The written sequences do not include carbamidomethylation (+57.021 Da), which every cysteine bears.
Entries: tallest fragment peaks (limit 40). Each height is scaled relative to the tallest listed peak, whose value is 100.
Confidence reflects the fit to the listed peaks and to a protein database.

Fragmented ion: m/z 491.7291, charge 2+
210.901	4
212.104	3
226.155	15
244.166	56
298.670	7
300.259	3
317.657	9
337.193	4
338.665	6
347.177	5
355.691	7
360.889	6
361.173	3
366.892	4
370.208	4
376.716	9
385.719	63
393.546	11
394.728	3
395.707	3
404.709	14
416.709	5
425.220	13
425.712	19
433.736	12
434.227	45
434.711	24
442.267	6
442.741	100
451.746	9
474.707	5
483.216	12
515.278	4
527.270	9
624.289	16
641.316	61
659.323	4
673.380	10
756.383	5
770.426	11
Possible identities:
* NPFRGS[+79.9663]PK	99%
Modified residues: phosphorylation on S6
Elemental formula: C40H64N13O14P
Calculated mass: 981.4433 Da
Precursor mass error: +0.3 ppm
Explained intensity: 66%
Bonds covered: 5 of 7
Taxon: Homo sapiens
Assigned peaks: y2 at 244.166 | y5 at 624.289 | y7++ at 434.711 | b2 at 212.104 | b4 at 515.278 | y2-H2O at 226.155 | y4-H3PO4 at 370.208 | y6-H3PO4 at 673.380 | y6-H3PO4++ at 337.193 | y7-H3PO4 at 770.426 | y7-H3PO4++ at 385.719 | y7-H2O++ at 425.712 | b6-H3PO4 at 641.316 | precursor-H3PO4++ at 442.741 | precursor-NH3++ at 483.216

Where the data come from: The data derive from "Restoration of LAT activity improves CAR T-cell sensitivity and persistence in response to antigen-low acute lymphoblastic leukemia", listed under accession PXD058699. The sample analysed here came from Homo sapiens. Conditions of this sample: strain: Jurkat (CD22BBz CAR clone) co-incubated with NALM6; material: cells; time: 15 min co-incubation; extract: phosphopeptides (TiO2 and Fe-NTA enrichment); fraction: high pH fraction 5. For digestion, trypsin was used. Instrument = Q Exactive HF-X; fragmentation = HCD.